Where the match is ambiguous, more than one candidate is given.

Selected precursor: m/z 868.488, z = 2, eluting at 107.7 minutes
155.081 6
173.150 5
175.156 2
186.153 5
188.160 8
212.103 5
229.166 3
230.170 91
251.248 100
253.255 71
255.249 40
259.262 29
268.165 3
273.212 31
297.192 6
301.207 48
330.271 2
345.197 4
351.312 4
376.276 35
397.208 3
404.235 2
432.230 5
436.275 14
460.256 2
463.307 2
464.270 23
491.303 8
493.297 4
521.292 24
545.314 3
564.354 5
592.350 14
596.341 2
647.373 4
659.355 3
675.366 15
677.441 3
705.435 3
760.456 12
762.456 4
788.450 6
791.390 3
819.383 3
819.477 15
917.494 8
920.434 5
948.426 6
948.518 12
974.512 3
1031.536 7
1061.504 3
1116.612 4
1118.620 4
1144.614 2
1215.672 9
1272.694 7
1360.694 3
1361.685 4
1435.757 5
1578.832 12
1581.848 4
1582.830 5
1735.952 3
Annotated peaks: y1 (376.276); y2 (491.303); y3 (592.350); y4 (705.435); y5 (762.456); y6 (819.477); y7 (948.518); y9 (1118.620); y10 (1215.672); y11 (1272.694); y12 (1435.757); b1 (301.207); b2 (464.270); b3 (521.292); b5 (675.366); b6 (788.450); b7 (917.494); b8 (974.512); b9 (1031.536); b10 (1144.614); b12 (1360.694); a1 (273.212); a2 (436.275); a3 (493.297); a5 (647.373); a6 (760.456); precursor (1735.952); internal GPG (212.103); internal PGL (268.165); internal PGLE (397.208); cleaved tag (230.170)
Interpretation: [TMT6plex]-AYGPGLEGGITDK[TMT6plex]
How sure: 99%
Modifications: a TMT 6/10/11-plex tag on the N-terminus and a TMT 6/10/11-plex tag on K13
Chemical formula: C72[13C]8H128N16[15N]2O24
Share of listed intensity explained: 54%
Species: Mytilus galloprovincialis
Observed mass: 1734.961 Da
Order taken from the database: none
Looks chimeric with: [TMT6plex]-DSLNC[Carbamidomethyl]EIITSK[TMT6plex], charge 2, m/z 869.48; its peaks: b2 (432.230); y2 (463.307); b3 (545.314); y3 (564.354); b4 (659.355); y4 (677.441); b5 (819.383); b6 (948.426)

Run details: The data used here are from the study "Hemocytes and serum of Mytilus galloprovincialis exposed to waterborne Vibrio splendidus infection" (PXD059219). Sample from Mytilus galloprovincialis. The sample: run type: fraction series; material: hemocytes; tmt mix: 5 control and 5 Vibrio splendidus infected pools; fraction: high pH fraction 4. The digesting enzyme was trypsin. Data were collected on LTQ Orbitrap Elite.